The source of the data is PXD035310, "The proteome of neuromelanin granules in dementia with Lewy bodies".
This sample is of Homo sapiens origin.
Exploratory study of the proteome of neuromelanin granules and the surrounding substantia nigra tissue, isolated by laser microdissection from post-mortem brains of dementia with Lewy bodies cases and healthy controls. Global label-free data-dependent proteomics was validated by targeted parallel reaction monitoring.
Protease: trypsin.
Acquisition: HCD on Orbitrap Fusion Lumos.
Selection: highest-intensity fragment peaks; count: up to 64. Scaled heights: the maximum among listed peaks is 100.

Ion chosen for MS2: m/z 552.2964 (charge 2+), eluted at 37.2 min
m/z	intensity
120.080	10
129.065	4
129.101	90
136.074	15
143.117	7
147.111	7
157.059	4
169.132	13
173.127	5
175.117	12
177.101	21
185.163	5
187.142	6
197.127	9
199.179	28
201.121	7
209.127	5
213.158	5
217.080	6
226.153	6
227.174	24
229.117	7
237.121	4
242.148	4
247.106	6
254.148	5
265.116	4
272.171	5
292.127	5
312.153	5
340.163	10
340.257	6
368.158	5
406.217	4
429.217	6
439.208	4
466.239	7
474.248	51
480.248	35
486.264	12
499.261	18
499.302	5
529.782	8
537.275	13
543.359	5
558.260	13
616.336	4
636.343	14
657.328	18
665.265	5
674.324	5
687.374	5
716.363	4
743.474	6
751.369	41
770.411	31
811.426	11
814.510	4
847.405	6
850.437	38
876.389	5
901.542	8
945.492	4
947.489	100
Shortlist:
#1 (+57.02)-VPVDVAYQR	85%
#2 another sequence or form	15%
Mods: carbamidomethylation on the N-terminus
Calculated mass: 1102.5771 Da
Precursor mass error: +1.0 ppm
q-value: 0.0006
Measured neutral mass: 1102.578 Da
Assigned peaks: 175.117 = y1 | 466.239 = y3 | 537.275 = y4 | 636.343 = y5 | 751.369 = y6 | 850.437 = y7 | 947.489 = y8 | 474.248 = y8(2+) | 254.148 = b2 | 129.101 = a1 | 226.153 = a2 | 169.132 = internal PV-CO | 197.127 = internal PV | 292.127 = internal YQ | 312.153 = internal PVD | 136.074 = imm Y